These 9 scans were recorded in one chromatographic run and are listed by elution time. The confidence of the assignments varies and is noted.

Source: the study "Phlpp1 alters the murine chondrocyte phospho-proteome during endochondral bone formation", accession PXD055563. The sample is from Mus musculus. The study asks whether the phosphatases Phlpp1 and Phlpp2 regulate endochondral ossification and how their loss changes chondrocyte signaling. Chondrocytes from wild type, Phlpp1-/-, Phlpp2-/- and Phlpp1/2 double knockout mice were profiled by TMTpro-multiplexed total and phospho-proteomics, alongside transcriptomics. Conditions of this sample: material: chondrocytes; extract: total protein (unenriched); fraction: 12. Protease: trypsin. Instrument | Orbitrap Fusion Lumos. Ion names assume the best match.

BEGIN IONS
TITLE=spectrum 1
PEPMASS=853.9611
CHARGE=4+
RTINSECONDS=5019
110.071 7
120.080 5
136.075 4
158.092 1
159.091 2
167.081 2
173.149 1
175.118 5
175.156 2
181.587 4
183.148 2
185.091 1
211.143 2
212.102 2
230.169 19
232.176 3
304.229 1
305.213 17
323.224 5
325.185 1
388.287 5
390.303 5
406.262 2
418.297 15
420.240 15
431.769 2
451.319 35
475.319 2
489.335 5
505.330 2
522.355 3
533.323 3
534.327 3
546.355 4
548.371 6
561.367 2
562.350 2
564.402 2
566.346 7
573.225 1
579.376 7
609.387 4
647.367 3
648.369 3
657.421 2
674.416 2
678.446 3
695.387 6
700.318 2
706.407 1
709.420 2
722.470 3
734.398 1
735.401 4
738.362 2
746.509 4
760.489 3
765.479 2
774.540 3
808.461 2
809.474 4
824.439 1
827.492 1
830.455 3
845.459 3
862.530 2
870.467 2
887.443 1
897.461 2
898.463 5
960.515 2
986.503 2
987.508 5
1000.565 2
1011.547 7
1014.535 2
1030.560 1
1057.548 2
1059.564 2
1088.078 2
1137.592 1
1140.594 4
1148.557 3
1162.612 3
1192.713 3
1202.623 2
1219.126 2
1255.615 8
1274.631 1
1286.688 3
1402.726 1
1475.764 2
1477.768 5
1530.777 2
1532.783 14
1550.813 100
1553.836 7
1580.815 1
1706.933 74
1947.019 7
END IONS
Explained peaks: imm(F) at 120.08 | whole tag at 305.21 | a1 at 390.30 | b1 at 418.30 | y5^2 at 431.77 | y1 at 451.32 | b2 at 489.34 | y2-H2O at 561.37 | y2-NH3 at 562.35 | y2 at 579.38 | b4 at 657.42 | y3 at 678.45 | y4 at 765.48 | b6-H2O at 827.49 | y5 at 862.53 | b18^2 at 1030.56 | b17 at 1947.02
Sequences that fit:
* (tmtpro)-LAPASTMASQRPVSSTGINFDNPSVQK(tmtpro) at M+1 0.85

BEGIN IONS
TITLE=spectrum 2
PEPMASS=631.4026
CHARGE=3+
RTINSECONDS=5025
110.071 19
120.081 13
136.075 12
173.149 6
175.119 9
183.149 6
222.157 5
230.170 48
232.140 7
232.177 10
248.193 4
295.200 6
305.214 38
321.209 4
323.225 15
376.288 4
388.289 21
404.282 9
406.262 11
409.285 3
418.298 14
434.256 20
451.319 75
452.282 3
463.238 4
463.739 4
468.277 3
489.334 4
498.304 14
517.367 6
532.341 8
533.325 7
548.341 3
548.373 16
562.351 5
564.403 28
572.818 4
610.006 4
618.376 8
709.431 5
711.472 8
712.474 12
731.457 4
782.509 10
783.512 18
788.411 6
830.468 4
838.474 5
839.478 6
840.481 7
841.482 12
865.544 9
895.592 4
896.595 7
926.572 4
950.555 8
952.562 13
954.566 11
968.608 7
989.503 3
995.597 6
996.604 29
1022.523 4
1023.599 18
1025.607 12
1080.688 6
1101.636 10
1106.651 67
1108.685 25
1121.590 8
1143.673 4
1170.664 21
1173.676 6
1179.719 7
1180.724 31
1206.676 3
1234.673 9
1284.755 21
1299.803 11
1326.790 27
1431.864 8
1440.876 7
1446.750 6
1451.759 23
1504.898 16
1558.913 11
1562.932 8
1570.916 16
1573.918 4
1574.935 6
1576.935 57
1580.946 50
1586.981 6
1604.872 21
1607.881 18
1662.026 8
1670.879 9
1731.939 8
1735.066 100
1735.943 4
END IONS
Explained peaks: imm(F) at 120.08 | whole tag at 305.21 | a1 at 406.26 | b1 at 434.26 | y1 at 451.32 | b3^2 at 498.30 | y2 at 564.40 | y3 at 711.47 | y3 isotope at 712.47 | y4 at 782.51 | y4 isotope at 783.51 | y5 at 895.59 | y5 isotope at 896.60 | b3 at 995.60 | b3 isotope at 996.60 | a4 at 1080.69 | b4 at 1108.69 | b5 at 1179.72 | b5 isotope at 1180.72 | b6 at 1326.79
Sequences that fit:
* (tmtpro)-EK(tmtpro)EIAFLK(tmtpro) at M+2 0.99

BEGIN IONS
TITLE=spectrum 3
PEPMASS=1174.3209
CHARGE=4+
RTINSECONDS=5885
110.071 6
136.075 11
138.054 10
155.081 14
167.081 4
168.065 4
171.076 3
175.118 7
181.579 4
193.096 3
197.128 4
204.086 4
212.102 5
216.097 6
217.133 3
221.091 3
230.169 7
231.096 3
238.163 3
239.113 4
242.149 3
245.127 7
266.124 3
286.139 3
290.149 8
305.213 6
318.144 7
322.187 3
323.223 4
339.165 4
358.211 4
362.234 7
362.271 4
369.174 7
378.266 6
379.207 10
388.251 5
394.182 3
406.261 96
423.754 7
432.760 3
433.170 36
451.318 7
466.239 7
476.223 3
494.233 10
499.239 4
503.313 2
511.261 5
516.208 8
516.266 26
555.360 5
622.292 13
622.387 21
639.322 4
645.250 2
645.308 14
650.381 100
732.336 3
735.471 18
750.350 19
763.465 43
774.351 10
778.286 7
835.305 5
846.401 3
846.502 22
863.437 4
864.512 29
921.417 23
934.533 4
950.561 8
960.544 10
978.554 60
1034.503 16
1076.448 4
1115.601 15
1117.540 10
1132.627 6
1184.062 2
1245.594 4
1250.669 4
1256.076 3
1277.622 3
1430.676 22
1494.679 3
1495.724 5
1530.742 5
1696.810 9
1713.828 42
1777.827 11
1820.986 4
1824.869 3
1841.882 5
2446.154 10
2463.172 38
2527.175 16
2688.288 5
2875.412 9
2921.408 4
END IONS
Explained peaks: imm(H) at 110.07 | imm(Y) at 136.08 | internal PG at 155.08 | y1 at 175.12 | internal GY-CO at 193.10 | internal NP at 212.10 | internal TN at 216.10 | internal PF-CO at 217.13 | internal GY at 221.09 | internal TE at 231.10 | internal TH at 239.11 | internal IQ at 242.15 | internal PF at 245.13 | internal HQ at 266.12 | internal N(deam)GI at 286.14 | whole tag at 305.21 | internal PGY at 318.14 | y2 at 322.19 | internal PFI at 358.21 | a1 at 378.27 | y3 at 379.21 | internal HQQ at 394.18 | b1 at 406.26 | internal PGYD at 433.17 | internal PGTTH at 494.23 | y4-NH3 at 499.24 | b2 at 503.31 | y4 at 516.27 | internal PGTTHQ at 622.29 | a3 at 622.39 | y5 at 645.31 | b3 at 650.38 | a4 at 735.47 | b4 at 763.47 | y6 at 774.35 | b5-H2O at 846.50 | b5 at 864.51 | y7 at 921.42 | a6 at 950.56 | b6-H2O at 960.54 | b6 at 978.55 | y8 at 1034.50 | b8-NH3 at 1115.60 | y9-CH4SO at 1117.54 | b8 at 1132.63 | y10-CH4SO at 1245.59 | y12-CH4SO at 1430.68 | y12 at 1494.68 | y15-CH4SO at 1713.83 | y15 at 1777.83 | y16-CH4SO at 1841.88 | y22-CH4SO at 2463.17 | y22 at 2527.18 | y26-NH3 at 2921.41
Sequences that fit:
* (tmtpro)-TPFITNPGYDTEN(deam)GIQLPGTTHQQPSVGQQM(ox)IFEEHGFR at M+1 0.85

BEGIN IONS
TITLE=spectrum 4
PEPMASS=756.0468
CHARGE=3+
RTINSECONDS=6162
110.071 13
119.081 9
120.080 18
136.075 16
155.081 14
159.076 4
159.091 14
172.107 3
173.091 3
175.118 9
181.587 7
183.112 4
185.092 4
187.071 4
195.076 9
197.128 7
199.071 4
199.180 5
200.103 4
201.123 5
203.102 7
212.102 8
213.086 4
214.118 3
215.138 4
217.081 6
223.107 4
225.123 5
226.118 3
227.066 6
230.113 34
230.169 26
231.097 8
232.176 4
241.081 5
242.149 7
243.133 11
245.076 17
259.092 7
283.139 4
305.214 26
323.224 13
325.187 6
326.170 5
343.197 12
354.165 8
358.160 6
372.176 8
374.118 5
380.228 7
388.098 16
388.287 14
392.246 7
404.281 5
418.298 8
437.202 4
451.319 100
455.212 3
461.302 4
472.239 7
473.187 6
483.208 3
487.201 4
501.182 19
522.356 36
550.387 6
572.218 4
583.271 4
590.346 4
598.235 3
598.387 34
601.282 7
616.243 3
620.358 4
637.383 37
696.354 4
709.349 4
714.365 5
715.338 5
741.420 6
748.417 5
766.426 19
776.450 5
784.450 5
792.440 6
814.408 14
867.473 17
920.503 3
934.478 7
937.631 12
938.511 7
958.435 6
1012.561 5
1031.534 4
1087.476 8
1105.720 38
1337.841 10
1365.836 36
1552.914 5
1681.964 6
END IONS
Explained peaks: b2-H2O at 212.10 | b2-NH3 at 213.09 | b2 at 230.11 | whole tag at 305.21 | b3-H2O at 325.19 | b3-NH3 at 326.17 | b3 at 343.20 | internal LEE-H2O at 354.17 | internal LED at 358.16 | internal LEE at 372.18 | internal EDE at 374.12 | y1 at 451.32 | b4-NH3 at 455.21 | b4 at 472.24 | internal ELED at 487.20 | y2 at 522.36 | b5-H2O at 583.27 | b5 at 601.28 | y3-NH3 at 620.36 | y3 at 637.38 | b6-H2O at 696.35 | b6 at 714.37 | y4-H2O at 748.42 | y4 at 766.43 | y5 at 867.47 | y6-H2O at 920.50 | y6 at 938.51 | b8 at 958.44 | b9 at 1087.48
Sequences that fit:
* TQLEELEDELQATEDAK(tmtpro) 0.99

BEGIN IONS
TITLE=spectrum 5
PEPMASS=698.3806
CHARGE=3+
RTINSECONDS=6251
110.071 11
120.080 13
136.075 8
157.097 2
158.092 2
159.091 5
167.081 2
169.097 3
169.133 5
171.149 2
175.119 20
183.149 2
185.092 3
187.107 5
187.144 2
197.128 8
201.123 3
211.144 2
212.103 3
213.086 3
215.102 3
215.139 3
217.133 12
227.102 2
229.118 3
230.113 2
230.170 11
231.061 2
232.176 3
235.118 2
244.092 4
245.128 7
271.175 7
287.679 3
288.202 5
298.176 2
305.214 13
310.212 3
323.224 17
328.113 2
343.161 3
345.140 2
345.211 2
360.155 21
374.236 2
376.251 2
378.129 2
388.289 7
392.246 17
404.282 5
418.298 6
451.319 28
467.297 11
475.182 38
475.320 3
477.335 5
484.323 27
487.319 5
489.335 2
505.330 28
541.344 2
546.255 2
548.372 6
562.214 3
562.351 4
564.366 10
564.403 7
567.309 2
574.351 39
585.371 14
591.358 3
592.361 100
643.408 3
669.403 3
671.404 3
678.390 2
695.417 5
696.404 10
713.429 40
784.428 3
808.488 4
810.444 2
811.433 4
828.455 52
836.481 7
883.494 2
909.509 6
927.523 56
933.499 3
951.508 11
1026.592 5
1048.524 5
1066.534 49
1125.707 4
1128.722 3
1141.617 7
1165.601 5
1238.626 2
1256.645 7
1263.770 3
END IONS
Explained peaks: imm(F) at 120.08 | internal SP-CO at 157.10 | y1-NH3 at 158.09 | internal SP-H2O at 167.08 | internal PV-CO at 169.13 | y1 at 175.12 | internal SP at 185.09 | internal DV-CO at 187.11 | internal PV at 197.13 | internal LS at 201.12 | internal QT-H2O at 212.10 | internal DV at 215.10 | internal PF-CO at 217.13 | internal QT at 230.11 | internal DD at 231.06 | internal DQ at 244.09 | internal PF at 245.13 | y2-NH3 at 271.18 | y2 at 288.20 | internal LSP at 298.18 | whole tag at 305.21 | internal PVI at 310.21 | internal VDQ at 343.16 | internal DQT at 345.14 | internal PFD at 360.16 | internal FDD at 378.13 | b1 at 392.25 | y4-NH3 at 467.30 | internal PFDD at 475.18 | a2 at 477.34 | y4 at 484.32 | b2-H2O at 487.32 | b2 at 505.33 | a3 at 564.37 | b3-H2O at 574.35 | y5 at 585.37 | b3 at 592.36 | b4-H2O at 671.40 | y6-H2O at 695.42 | y6-NH3 at 696.40 | y6 at 713.43 | a5 at 808.49 | y7-H2O at 810.44 | y7-NH3 at 811.43 | y7 at 828.46 | b5 at 836.48 | y8-H2O at 909.51 | y8 at 927.52 | b6-H2O at 933.50 | b6 at 951.51 | y9 at 1026.59 | b7-H2O at 1048.52 | b7 at 1066.53 | y10 at 1141.62 | b8 at 1165.60 | y11-H2O at 1238.63 | y11 at 1256.65
Sequences that fit:
* (tmtpro)-SLSPFDDVVDQTPVIR at M+1 0.99

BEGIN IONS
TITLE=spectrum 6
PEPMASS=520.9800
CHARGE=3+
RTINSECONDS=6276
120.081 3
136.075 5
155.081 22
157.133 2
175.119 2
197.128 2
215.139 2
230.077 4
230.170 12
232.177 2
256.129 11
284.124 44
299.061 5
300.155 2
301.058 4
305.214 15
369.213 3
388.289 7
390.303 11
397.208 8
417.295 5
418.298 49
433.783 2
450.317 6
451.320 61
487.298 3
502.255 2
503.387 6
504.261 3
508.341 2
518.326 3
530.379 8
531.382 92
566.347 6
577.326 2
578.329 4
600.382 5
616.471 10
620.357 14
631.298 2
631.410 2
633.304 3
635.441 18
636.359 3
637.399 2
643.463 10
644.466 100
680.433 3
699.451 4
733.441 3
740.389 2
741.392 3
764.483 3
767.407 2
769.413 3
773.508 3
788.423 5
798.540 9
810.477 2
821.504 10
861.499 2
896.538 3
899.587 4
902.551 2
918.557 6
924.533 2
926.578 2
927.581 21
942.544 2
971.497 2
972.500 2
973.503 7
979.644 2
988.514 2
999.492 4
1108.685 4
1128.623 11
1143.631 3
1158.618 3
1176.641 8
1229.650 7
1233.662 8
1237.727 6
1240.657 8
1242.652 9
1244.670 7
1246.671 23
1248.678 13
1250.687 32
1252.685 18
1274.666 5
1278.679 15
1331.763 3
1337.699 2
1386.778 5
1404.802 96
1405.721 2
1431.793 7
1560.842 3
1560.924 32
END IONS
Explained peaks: whole tag at 305.21 | a1 at 390.30 | b1 at 418.30 | y1 at 451.32 | a2 at 503.39 | b2 at 531.38 | a3 at 616.47 | y2 at 637.40 | b3 at 644.47 | b4 at 773.51 | y3 at 788.42 | a5 at 896.54 | b5 at 924.53 | y6 at 1143.63 | p at 1560.92
Sequences that fit:
* (tmtpro)-ILIEEWK(tmtpro) and a sodium ion in place of a proton (+21.982 Da), position not fixed by the fragments 0.90

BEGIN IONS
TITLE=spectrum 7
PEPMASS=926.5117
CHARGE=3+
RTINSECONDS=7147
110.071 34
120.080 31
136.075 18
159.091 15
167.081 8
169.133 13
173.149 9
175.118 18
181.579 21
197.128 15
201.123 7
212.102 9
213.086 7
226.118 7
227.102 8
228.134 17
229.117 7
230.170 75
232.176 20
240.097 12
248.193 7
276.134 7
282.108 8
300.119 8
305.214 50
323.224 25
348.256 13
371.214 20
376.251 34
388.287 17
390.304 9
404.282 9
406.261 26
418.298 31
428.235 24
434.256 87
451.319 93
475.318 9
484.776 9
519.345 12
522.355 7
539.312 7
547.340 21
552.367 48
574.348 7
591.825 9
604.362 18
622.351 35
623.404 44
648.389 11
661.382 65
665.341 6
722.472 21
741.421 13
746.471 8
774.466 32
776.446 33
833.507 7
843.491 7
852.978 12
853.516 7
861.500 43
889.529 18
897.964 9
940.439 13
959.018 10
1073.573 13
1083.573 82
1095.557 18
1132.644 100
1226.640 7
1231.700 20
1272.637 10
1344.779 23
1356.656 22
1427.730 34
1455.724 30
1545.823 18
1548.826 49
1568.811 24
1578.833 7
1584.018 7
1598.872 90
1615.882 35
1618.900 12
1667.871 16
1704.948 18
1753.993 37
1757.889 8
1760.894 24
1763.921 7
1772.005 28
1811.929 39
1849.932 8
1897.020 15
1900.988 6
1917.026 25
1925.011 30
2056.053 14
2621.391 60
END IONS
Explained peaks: nothing assigned
Sequences that fit: unassigned

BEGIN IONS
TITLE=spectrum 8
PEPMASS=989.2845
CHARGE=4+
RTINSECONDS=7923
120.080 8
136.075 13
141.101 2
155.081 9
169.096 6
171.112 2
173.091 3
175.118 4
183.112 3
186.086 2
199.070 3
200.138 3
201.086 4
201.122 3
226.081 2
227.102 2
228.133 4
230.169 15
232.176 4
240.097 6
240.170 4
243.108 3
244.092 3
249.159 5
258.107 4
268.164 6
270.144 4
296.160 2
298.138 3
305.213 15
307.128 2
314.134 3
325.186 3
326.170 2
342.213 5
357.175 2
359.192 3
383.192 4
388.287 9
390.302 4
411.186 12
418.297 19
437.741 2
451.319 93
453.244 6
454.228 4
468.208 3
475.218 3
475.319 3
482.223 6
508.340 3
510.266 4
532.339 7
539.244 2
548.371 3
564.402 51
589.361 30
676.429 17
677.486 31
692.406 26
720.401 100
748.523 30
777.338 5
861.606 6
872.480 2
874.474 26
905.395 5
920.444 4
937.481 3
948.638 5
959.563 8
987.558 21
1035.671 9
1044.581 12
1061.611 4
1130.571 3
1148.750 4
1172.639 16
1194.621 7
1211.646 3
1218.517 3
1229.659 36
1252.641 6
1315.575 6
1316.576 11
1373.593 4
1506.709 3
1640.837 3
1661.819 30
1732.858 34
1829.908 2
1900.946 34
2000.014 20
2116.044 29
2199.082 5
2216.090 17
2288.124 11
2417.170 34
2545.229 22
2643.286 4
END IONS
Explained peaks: imm(Y) at 136.08 | internal AP-CO at 141.10 | internal PG at 155.08 | internal AP at 169.10 | internal GL at 171.11 | internal TA at 173.09 | internal IS-H2O at 183.11 | internal GQ at 186.09 | internal QV-CO at 200.14 | internal AE at 201.09 | internal IS at 201.12 | internal QV at 228.13 | internal EQ-H2O at 240.10 | internal GQG at 243.11 | internal EQ at 258.11 | internal PGL at 268.16 | internal PPT at 296.16 | whole tag at 305.21 | internal PGLG at 325.19 | internal EQV at 357.18 | internal SSLA at 359.19 | internal PAVD at 383.19 | a1 at 390.30 | b1 at 418.30 | y1 at 451.32 | internal PGLGQ at 453.24 | b2 at 475.32 | internal PGLGQG at 510.27 | b3 at 532.34 | y2 at 564.40 | b4 at 589.36 | y3 at 677.49 | a5 at 692.41 | b5 at 720.40 | y4 at 748.52 | y5 at 861.61 | b7 at 874.47 | y6 at 948.64 | a8 at 959.56 | b8 at 987.56 | y7 at 1035.67 | b9 at 1044.58 | y8 at 1148.75 | b10 at 1172.64 | b11-H2O at 1211.65 | b11 at 1229.66 | b15 at 1661.82 | b16 at 1732.86 | b17 at 1829.91 | b18 at 1900.95 | b19 at 2000.01 | b21 at 2216.09 | b25 at 2643.29
Sequences that fit:
* (tmtpro)-LGGGMPGLGQGPPTDAPAVDTAEQVYISSLALLK(tmtpro) plus a sodium ion in place of a proton (+21.982 Da), site not determined 0.90

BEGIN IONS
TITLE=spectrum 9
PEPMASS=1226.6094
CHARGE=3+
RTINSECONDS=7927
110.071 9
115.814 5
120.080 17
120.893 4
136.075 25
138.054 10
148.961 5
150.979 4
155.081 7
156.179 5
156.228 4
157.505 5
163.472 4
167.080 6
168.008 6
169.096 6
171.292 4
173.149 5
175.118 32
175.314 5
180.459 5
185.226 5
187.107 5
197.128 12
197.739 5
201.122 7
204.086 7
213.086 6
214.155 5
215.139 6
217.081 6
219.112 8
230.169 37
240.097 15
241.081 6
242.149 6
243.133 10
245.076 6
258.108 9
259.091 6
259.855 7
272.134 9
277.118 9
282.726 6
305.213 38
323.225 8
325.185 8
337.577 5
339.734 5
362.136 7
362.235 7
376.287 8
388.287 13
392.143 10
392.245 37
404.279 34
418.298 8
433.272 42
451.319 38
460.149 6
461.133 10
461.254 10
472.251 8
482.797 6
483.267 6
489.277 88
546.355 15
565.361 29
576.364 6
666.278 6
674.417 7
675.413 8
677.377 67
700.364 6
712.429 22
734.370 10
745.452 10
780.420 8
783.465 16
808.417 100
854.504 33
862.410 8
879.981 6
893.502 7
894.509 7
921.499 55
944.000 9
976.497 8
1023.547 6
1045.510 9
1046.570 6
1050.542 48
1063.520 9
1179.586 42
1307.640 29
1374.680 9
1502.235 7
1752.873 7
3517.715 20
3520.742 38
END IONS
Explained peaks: imm(F) at 120.08 | imm(Y) at 136.08 | internal IT-H2O at 197.13 | internal QI-CO at 214.16 | internal IT at 215.14 | internal TD at 217.08 | internal AF at 219.11 | internal EQ-H2O at 240.10 | internal EE-H2O at 241.08 | internal QI at 242.15 | internal LE at 243.13 | internal ED at 245.08 | internal EQ at 258.11 | internal EE at 259.09 | internal FE at 277.12 | whole tag at 305.21 | internal M(ox)DV at 362.14 | a1 at 376.29 | internal FED at 392.14 | b1 at 404.28 | y1 at 451.32 | y2 at 565.36 | b4 at 677.38 | y3 at 712.43 | a5 at 780.42 | y4 at 783.47 | b5 at 808.42 | y5 at 854.50 | a6 at 893.50 | a6 isotope at 894.51 | b6 at 921.50 | b7 at 1050.54 | b8 at 1179.59 | b9 at 1307.64
Sequences that fit:
* (tmtpro)-VGTDMLEEQITAFEDYVQSM(ox)DVAAFNK(tmtpro) at M+2 0.90